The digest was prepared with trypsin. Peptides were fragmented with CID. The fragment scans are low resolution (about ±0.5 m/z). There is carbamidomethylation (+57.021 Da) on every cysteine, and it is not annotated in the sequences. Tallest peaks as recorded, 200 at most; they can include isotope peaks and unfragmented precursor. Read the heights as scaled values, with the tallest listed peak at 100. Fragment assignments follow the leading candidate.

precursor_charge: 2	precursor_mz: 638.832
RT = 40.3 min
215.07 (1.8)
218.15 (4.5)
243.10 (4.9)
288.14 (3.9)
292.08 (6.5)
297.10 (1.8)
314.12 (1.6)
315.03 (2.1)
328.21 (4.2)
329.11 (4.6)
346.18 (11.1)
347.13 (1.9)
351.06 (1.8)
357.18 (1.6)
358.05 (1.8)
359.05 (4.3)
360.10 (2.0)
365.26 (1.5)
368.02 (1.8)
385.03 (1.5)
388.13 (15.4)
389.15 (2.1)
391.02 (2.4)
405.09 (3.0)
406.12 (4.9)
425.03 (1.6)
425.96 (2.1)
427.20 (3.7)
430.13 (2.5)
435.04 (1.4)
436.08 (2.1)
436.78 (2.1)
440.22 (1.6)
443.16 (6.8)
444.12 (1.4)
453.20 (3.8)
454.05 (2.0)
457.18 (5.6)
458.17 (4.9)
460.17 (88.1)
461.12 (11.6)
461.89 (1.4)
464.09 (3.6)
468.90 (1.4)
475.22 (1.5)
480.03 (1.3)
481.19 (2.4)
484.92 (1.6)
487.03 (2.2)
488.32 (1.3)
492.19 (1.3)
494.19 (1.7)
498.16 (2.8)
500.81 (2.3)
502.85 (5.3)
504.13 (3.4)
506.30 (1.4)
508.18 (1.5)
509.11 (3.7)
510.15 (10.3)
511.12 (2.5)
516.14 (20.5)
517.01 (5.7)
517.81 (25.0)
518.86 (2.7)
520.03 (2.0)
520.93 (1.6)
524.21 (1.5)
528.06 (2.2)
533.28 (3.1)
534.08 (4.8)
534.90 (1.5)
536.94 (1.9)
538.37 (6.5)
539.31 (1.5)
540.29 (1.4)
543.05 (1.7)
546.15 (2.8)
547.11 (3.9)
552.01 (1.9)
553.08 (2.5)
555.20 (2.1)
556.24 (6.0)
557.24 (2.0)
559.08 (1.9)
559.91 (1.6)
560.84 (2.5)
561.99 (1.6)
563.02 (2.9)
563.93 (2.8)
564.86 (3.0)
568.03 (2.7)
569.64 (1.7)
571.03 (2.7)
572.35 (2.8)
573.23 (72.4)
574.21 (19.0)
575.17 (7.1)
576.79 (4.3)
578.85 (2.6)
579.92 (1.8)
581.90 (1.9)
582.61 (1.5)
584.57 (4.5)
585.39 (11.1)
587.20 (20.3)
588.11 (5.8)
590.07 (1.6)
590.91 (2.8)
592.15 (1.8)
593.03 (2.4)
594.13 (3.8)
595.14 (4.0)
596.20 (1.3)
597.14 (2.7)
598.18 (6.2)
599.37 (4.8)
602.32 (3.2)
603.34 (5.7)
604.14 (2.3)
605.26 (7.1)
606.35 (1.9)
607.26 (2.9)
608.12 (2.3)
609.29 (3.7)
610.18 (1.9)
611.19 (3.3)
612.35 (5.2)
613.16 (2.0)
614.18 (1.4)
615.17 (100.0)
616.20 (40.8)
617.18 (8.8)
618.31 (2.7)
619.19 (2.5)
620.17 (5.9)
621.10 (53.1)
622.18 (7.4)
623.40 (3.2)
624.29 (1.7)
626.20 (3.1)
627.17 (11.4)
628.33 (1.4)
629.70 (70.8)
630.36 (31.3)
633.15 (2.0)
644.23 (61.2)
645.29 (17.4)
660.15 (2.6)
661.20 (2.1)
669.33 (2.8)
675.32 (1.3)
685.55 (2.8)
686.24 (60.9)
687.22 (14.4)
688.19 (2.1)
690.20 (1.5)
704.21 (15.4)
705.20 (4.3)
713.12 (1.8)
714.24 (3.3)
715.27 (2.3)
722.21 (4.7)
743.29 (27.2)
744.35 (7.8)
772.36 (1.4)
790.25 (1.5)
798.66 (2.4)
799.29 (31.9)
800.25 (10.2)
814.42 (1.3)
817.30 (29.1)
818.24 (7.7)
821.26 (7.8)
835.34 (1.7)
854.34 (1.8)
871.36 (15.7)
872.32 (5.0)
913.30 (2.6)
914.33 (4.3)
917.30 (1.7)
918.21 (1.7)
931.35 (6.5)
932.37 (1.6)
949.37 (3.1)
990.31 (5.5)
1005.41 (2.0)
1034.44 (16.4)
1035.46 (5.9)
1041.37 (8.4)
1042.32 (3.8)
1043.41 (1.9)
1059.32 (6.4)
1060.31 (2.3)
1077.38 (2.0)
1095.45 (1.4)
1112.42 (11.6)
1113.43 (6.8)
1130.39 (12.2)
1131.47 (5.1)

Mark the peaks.
* 615.17 = b5-18
* 460.17 = y4
* 573.23 = y5
* 629.70 = p-18^2
* 644.23 = y6
* 686.24 = b6-18
* 616.20 = b5-18 M+1
* 799.29 = b7-18
* 817.30 = b7
* 743.29 = y7
* 517.81 = y9^2
* 516.14 = b4-18
* 645.29 = y6 M+1
* 1034.44 = y9
* 871.36 = y8
* 704.21 = b6
* 388.13 = b3-18
* 1130.39 = b10
* 1112.42 = b10-18
* 461.12 = y4 M+1
* 627.17 = y6-17
* 346.18 = y3
* 1041.37 = b9-18
* 744.35 = y7 M+1
* 818.24 = b7 M+1
* 443.16 = y4-17
* 931.35 = b8
* 1059.32 = b9
* 556.24 = y5-17
* 1035.46 = y9 M+1
* 1131.47 = b10 M+1
* 872.32 = y8 M+1
* 406.12 = b3
* 243.10 = b2
* 534.08 = b4
* 329.11 = y3-17
* 914.33 = b8-17
* 705.20 = b6 M+1
* 913.30 = b8-18
* 1060.31 = b9 M+1
* 389.15 = b3-18 M+1
* 557.24 = y5-17 M+1
* 932.37 = b8 M+1
* 534.90 = b4 M+1
* 628.33 = y6-17 M+1
* 444.12 = y4-17 M+1

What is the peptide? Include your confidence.
EIM(diox)QVALNQAK
Posterior probability: 0.90

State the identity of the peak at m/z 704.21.
m/z 704.21 is b6: the first 6 residues (EIMQVA), charge 1+.

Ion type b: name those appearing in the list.
b2, b3, b4, b6, b7, b8, b9 and b10.